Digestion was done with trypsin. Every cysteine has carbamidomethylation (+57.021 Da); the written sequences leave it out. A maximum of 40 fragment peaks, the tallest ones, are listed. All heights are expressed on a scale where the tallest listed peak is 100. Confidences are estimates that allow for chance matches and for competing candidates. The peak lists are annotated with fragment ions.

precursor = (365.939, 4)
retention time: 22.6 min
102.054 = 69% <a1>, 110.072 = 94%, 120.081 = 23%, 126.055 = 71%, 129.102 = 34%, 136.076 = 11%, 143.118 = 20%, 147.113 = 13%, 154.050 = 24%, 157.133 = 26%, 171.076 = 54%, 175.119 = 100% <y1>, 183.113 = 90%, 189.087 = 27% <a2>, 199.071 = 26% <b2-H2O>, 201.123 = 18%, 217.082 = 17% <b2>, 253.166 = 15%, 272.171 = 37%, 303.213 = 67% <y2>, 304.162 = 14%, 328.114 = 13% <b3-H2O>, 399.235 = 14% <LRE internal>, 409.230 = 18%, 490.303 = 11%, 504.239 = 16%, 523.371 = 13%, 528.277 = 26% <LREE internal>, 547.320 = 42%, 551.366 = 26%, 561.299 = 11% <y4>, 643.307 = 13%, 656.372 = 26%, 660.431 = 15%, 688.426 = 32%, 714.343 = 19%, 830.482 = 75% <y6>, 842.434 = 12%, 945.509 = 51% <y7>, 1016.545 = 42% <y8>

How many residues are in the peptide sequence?
12 residues in total.

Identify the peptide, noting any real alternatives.
ESEVADLREEKR
Match confidence: 99%

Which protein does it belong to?
Tyrosinase_Cu-bd domain-containing protein (A0A5K4F665), residues 1342 to 1353; it is shared, with other genes numbering 1.

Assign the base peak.
The ion observed at m/z 175.119 is y1. It represents the last residue (R), charge 1+.

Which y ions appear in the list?
y1, y2, y4, y6, y7 and y8.